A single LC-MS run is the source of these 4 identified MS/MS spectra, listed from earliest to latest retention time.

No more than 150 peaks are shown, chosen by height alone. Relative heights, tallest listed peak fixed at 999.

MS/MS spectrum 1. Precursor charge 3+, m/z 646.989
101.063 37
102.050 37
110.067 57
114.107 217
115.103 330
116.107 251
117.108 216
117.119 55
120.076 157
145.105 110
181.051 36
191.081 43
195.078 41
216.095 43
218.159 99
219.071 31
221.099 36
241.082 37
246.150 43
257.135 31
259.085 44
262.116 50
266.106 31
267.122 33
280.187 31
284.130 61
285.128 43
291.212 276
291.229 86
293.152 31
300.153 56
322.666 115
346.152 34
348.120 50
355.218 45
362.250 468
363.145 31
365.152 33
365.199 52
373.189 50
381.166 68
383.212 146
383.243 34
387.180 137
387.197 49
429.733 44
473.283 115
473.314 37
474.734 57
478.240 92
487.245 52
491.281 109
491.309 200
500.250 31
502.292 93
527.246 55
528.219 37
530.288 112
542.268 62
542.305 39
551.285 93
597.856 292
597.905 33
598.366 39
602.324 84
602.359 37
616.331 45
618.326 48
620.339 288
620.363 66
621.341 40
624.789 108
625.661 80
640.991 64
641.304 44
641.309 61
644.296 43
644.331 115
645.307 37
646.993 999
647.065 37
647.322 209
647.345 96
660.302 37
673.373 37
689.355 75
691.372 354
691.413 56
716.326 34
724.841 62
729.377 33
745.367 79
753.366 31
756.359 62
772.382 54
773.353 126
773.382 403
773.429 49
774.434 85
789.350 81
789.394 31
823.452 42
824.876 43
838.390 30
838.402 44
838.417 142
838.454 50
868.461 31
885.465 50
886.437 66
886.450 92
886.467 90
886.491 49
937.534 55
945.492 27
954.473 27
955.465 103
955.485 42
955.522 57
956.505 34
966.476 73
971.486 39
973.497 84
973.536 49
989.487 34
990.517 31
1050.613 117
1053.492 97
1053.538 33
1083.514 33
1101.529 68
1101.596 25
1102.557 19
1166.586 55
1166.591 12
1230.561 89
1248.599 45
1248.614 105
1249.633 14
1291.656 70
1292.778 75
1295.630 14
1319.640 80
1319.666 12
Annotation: {"291.212": "y1", "362.250": "y2", "246.150": "y3(2+)", "620.339": "y4", "691.372": "y5", "838.417": "y6", "966.476": "y7", "1053.492": "y8", "527.246": "y8(2+)", "1166.586": "y9", "1295.630": "y10", "383.212": "b2", "530.288": "b3", "644.331": "b4", "322.666": "b4(2+)", "773.382": "b5", "886.450": "b6", "973.497": "b7", "487.245": "b7(2+)", "1101.529": "b8", "551.285": "b8(2+)", "1248.599": "b9", "624.789": "b9(2+)", "1319.640": "b10", "660.302": "b10(2+)", "724.841": "b11(2+)", "789.350": "b12(2+)", "824.876": "b13(2+)", "473.283": "y3-H2O", "602.324": "y4-H2O", "673.373": "y5-H2O", "474.734": "y7-H2O(2+)", "838.402": "y13-H2O(2+)", "365.199": "b2-H2O", "955.485": "b7-H2O", "478.240": "b7-H2O(2+)", "1083.514": "b8-H2O", "542.268": "b8-H2O(2+)", "1230.561": "b9-H2O", "716.326": "b11-NH3(2+)", "218.159": "a1", "355.218": "a2", "502.292": "a3", "616.331": "a4", "945.492": "a7", "640.991": "parent-H2O(3+)", "641.309": "parent-NH3(3+)", "262.116": "int(FN)", "348.120": "int(M(ox)AE)", "528.219": "int(HFNE)", "114.107": "tag reporter", "115.103": "tag reporter", "116.107": "tag reporter", "117.108": "tag reporter", "117.119": "tag reporter", "621.341": "y4+i"}
Sequences that fit:
#1 (itraq4)-THFNELSQM(ox)AEEAK(itraq4), almost certain
Modifications: an iTRAQ 4-plex tag on the N-terminus, oxidation on M9 and an iTRAQ 4-plex tag on K14
Elemental formula: C77[13C]6H131N21[15N]2O28S
Organism: Arabidopsis thaliana
Stretches of unproven order: T1-H2

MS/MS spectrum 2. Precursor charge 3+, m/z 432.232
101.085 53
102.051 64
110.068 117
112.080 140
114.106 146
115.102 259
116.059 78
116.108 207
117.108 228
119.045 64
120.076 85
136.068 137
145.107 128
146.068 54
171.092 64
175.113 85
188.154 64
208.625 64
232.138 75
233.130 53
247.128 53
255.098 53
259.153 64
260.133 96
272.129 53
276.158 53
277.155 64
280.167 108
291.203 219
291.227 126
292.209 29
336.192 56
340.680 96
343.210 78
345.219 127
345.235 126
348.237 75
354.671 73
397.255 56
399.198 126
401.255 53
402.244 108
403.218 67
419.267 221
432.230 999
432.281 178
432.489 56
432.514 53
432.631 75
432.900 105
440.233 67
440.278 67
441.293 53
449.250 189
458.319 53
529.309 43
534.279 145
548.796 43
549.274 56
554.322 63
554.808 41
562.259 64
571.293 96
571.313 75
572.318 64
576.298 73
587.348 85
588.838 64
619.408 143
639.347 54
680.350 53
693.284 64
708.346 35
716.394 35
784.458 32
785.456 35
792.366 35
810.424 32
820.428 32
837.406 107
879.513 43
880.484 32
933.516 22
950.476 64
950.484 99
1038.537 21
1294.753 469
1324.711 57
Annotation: {"232.138": "y2", "345.219": "y3", "587.348": "y5", "716.394": "y6", "440.233": "y7(2+)", "260.133": "b1", "208.625": "b2(2+)", "708.346": "b4", "354.671": "b4(2+)", "950.476": "b6", "680.350": "a4", "432.230": "parent(3+)", "114.106": "tag reporter", "115.102": "tag reporter", "116.108": "tag reporter", "117.108": "tag reporter"}
Sequences that fit:
#1 (itraq4)-DRYEELLGR, highly likely
Modifications: an iTRAQ 4-plex tag on the N-terminus
Elemental formula: C53[13C]3H91N16[15N]O18
Stretches of unproven order: E5-L6, G8-R9

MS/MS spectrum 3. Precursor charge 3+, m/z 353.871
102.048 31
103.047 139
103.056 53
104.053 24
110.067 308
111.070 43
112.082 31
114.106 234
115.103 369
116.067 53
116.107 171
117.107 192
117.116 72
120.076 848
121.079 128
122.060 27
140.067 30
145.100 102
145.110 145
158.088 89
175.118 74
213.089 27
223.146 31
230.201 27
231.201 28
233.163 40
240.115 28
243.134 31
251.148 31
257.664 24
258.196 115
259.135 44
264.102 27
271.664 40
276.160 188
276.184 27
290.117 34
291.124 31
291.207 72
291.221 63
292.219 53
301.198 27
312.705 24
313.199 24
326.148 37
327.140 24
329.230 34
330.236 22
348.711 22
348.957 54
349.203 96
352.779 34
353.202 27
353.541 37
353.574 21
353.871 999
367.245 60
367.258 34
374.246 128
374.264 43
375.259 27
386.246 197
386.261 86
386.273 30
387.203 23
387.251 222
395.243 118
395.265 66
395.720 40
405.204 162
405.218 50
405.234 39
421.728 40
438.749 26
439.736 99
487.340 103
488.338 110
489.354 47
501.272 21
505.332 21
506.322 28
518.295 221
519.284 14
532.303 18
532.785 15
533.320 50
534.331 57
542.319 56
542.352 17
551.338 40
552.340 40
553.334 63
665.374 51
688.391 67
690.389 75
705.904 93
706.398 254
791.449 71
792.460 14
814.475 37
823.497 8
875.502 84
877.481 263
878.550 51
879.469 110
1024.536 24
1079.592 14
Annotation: {"175.118": "y1", "405.204": "y3", "518.295": "y4", "665.374": "y5", "258.196": "b1", "542.319": "b3", "271.664": "b3(2+)", "259.135": "y2-NH3", "387.203": "y3-H2O", "501.272": "y4-NH3", "230.201": "a1", "367.258": "a2", "353.871": "parent(3+)", "145.110": "tag ion", "114.106": "tag reporter", "115.103": "tag reporter", "116.107": "tag reporter", "117.107": "tag reporter", "117.116": "tag reporter"}
Sequences that fit:
#1 (itraq4)-LHFLETR, highly likely
Modifications: an iTRAQ 4-plex tag on the N-terminus
Elemental formula: C46[13C]3H78N13[15N]O12
Stretches of unproven order: E5-T6

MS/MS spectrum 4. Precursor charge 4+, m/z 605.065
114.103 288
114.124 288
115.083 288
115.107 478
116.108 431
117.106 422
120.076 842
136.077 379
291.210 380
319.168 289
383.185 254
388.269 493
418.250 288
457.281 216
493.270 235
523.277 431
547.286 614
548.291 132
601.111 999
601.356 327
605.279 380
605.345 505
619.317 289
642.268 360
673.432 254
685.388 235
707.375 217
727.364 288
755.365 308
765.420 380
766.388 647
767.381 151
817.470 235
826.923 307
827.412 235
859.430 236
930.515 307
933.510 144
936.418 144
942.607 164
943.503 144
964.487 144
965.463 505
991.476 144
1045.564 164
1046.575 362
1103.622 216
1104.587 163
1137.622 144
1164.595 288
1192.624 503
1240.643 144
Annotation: {"319.168": "y3", "547.286": "y5", "965.463": "y9", "930.515": "b6", "1045.564": "b7", "523.277": "b7(2+)", "1192.624": "b8", "826.923": "b12(2+)", "685.388": "b4-NH3", "991.476": "b15-H2O(2+)", "114.103": "tag reporter", "115.107": "tag reporter", "116.108": "tag reporter", "117.106": "tag reporter", "548.291": "y5+i"}
Sequences that fit:
#1 (itraq4)-K(itraq4)NNGDLDFLM(ox)AEFAEVSGR, highly likely
Modifications: an iTRAQ 4-plex tag on the N-terminus, an iTRAQ 4-plex tag on K1 and oxidation on M10
Elemental formula: C99[13C]6H165N27[15N]2O34S
Stretches of unproven order: K1-L6, L9-M10, A11-E12, F13-A14, E15-V16, S17-R19

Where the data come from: The biological material was derived from Arabidopsis thaliana. The study searched for proteins downstream of the ubiquitin-conjugating enzyme PHO2 in Arabidopsis roots. It used iTRAQ-labelled quantitative membrane proteomics, comparing wild type and the pho2 mutant under two phosphate growth conditions, with SCX-fractionated replicate sets. Root membrane proteins were digested with trypsin, labelled with iTRAQ 4-plex and fractionated by SCX. LC-MS/MS ran on a Waters Q-TOF Premier (replicate 1) or an AB SCIEX TripleTOF 5600 (replicates 2 and 3). Sample details: material: root; fraction: SCX fraction 48. The proteins underwent trypsin digestion. Instrument for these spectra: TripleTOF 5600.